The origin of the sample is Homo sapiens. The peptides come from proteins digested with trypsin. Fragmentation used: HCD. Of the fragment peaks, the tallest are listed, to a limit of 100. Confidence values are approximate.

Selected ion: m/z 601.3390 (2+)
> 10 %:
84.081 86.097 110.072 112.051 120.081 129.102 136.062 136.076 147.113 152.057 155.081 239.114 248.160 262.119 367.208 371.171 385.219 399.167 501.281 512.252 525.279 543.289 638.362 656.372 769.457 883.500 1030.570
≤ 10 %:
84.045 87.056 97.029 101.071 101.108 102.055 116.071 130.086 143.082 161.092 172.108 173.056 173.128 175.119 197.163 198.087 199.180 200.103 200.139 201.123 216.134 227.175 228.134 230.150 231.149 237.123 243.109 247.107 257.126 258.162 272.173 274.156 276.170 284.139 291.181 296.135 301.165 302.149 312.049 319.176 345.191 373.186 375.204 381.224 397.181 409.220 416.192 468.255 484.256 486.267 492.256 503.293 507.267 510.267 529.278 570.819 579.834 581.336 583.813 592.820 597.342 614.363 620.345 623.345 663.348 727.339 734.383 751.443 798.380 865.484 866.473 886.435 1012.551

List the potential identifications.
[Carbamyl]-KFNILGTHTK [0.99]

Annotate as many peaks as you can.
y1 +K: 147.113
y2 +T: 248.160
y3 +H: 385.219
y4 +T: 486.267
y5 +G: 543.289
y6 +L: 656.372
y7 +I: 769.457
y8 +N: 883.500
y9 +F: 1030.570
b1 +[Carbamyl]-K: 172.108
b2 +F: 319.176
y1-H2O: 129.102
y1-NH3: 130.086
y2-H2O: 230.150
y3-H2O: 367.208
y4-H2O: 468.255
y5-H2O: 525.279
y6-H2O: 638.362
y7-H2O: 751.443
y8-H2O: 865.484
y8-NH3: 866.473
y9-H2O: 1012.551
b2-H2O: 301.165
b2-NH3: 302.149
b3-NH3: 416.192
b4-NH3: 529.278
a2: 291.181
precursor-NH3(2+): 592.820
internal GTH: 296.135
internal FNI: 375.204
internal GTHT: 397.181
internal LGTH: 409.220
imm K-NH3: 84.081
imm L/I: 86.097
imm N: 87.056
imm K: 101.108
imm H: 110.072
imm F: 120.081

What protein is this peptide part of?
Signal transducer and activator of transcription 1-alpha/beta (STAT1, P42224), residues 379 to 388.

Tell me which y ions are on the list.
y1, y2, y3, y4, y5, y6, y7, y8 and y9.